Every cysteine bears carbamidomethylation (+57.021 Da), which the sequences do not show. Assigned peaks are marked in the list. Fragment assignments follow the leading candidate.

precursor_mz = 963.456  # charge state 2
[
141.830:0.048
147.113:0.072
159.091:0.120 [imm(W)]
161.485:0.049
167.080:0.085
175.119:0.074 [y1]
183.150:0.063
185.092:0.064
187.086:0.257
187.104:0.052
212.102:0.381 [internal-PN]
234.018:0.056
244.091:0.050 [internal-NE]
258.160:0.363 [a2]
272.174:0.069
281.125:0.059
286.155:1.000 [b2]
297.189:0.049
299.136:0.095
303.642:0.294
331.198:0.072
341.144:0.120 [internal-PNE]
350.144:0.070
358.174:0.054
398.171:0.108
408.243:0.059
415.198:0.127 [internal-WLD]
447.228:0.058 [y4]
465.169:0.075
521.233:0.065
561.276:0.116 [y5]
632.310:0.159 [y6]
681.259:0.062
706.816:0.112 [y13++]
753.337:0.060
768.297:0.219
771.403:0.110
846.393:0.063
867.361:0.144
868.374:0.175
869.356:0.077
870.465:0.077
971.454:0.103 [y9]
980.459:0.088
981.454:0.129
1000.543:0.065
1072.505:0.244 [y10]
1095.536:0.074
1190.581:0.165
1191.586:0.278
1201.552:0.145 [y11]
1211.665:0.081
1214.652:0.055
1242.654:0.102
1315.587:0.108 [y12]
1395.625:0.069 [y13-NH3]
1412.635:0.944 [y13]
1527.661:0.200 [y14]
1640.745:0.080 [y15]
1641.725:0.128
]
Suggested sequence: VWLDPNETN(-nh3)EIANANSR (prob. 0.70)
Measured neutral mass: 1924.897 Da

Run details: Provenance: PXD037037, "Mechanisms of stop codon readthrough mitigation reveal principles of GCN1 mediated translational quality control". Organisms in this study: Caenorhabditis elegans and Homo sapiens. Protease for the digest: trypsin. MS instrument: Q Exactive HF | fragmentation: HCD.